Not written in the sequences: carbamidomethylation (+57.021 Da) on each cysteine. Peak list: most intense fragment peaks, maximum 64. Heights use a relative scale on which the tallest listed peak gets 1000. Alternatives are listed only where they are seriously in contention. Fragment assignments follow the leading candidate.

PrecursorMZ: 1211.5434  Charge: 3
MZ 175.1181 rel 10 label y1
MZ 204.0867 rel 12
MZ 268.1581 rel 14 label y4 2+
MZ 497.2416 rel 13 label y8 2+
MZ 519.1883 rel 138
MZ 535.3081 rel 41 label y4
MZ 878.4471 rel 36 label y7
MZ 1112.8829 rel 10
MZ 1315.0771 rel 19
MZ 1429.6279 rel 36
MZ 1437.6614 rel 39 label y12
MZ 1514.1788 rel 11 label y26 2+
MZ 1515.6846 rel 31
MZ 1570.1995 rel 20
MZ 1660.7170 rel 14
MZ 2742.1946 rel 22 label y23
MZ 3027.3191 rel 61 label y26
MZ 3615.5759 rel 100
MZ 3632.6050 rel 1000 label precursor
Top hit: KADYQAVDDEIEANLEEFDISEDDIDDGFRR
How sure: about even, 60%
Also possible: another sequence or form - about even, 40%
Measured neutral mass: 3631.608 Da

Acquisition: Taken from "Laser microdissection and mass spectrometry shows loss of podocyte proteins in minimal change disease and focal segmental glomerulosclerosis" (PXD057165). This sample is of Homo sapiens origin. Experimental condition: material: kidney glomeruli (laser-microdissected, FFPE biopsy); clinical group: control (time zero kidney transplant). Digested with trypsin. Analysis was carried out on Q Exactive.